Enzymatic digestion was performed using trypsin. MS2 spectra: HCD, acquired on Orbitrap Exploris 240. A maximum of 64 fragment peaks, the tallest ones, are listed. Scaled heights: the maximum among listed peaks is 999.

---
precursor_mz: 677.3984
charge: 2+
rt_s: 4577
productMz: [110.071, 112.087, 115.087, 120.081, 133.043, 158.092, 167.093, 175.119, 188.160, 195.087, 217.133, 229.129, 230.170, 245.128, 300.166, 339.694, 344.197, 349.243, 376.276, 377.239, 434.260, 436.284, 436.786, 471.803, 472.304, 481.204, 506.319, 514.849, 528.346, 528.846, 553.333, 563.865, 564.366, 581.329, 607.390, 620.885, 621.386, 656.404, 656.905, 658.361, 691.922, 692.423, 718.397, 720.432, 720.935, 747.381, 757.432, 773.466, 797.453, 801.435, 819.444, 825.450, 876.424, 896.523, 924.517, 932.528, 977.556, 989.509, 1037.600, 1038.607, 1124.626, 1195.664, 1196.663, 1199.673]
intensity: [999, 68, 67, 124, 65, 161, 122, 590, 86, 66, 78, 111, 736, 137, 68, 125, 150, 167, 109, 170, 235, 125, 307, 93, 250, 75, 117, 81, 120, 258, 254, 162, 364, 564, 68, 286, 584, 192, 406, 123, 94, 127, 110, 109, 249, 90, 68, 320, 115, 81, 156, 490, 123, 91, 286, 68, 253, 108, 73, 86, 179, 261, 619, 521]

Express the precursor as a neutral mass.
Neutral mass = 2 × (m/z − 1.00728) = 1352.782 Da.

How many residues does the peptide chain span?
Peptide length = 10 residues.

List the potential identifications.
[TMT6plex]-FGFPFVLAAR 0.99

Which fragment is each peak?
y1 = 175.119, y7 = 773.466, y9 = 977.556, b1 = 377.239, b2 = 434.260, b3 = 581.329, b5 = 825.450, b6 = 924.517, b7 = 1037.600, y1-NH3 = 158.092, y2-NH3 = 229.129, y3-NH3 = 300.166, a1 = 349.243, a3 = 553.333, a5 = 797.453, a6 = 896.523, int(PFV) = 344.197, imm. R-NH3 = 112.087, imm. F = 120.081, tag ion = 230.170, b7 isotope = 1038.607

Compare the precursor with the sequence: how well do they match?
The m/z should be 677.3977 in theory, so the error is +1.1 ppm.

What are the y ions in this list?
y1, y7 and y9.

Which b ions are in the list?
b1, b2, b3, b5, b6 and b7.

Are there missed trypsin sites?
Count: 0.